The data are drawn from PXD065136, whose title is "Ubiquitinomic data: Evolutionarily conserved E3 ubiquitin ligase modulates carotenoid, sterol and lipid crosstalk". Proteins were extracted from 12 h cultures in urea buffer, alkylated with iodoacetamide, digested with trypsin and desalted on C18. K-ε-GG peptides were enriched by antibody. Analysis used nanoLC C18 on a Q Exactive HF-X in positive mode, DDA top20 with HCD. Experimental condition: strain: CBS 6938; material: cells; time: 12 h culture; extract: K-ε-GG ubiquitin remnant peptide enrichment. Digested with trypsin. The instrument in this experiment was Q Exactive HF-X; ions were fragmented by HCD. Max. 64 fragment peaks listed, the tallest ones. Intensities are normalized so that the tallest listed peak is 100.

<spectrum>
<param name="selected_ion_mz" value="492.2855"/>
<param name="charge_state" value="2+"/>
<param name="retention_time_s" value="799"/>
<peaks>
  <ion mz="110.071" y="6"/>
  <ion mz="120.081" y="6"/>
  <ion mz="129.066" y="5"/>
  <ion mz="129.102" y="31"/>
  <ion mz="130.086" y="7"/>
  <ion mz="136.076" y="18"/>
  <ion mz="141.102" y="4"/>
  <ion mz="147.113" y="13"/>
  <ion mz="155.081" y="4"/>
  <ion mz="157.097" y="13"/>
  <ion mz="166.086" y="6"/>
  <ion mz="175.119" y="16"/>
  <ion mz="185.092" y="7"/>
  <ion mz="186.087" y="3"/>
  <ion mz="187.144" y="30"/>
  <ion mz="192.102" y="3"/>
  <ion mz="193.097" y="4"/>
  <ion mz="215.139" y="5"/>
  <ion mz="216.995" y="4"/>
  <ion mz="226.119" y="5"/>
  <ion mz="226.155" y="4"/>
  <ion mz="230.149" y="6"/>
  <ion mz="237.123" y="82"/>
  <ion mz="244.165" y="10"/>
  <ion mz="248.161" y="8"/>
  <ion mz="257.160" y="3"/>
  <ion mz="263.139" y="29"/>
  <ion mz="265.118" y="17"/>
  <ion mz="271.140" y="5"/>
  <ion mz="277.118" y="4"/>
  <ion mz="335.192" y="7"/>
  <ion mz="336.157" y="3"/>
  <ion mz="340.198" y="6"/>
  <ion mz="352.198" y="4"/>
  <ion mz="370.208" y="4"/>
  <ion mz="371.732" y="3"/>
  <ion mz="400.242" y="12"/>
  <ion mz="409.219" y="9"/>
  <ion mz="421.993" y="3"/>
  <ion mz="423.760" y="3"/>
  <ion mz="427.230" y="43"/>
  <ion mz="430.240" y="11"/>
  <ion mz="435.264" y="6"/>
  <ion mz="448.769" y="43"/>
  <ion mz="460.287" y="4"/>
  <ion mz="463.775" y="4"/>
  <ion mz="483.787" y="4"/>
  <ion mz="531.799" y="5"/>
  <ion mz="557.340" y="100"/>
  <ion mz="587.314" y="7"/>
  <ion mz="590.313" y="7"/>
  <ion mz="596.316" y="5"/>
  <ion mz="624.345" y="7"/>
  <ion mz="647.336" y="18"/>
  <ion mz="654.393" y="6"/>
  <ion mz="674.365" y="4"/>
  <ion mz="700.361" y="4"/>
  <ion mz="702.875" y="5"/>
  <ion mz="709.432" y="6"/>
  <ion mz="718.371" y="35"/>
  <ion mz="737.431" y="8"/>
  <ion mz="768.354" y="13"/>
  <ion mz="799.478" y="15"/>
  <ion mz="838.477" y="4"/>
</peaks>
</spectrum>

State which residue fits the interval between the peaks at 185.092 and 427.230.
For a gap of 242.138, the match is lysine (K) with a diglycine remnant of ubiquitin, with residue mass 242.138.

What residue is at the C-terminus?
The residue is arginine (R).

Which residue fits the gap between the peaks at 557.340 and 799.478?
Taking the difference yields 242.138, in agreement with lysine (K) with a diglycine remnant of ubiquitin, residue mass 242.138.

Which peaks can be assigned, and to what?
175.119  y1
460.287  y4
557.340  y5
799.478  y6
400.242  y6²⁺
448.769  y7²⁺
185.092  b2
427.230  b3
409.219  b3-H2O
157.097  a2

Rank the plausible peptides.
1. SPK[GG]PTALR	99%
Probable second peptide in the scan: TYAGPSATSK, charge 2, m/z 491.75; its peaks: y1 147.113, b2 265.118, y3 335.192, b3 336.157, y6 590.313, y7 647.336, y8 718.371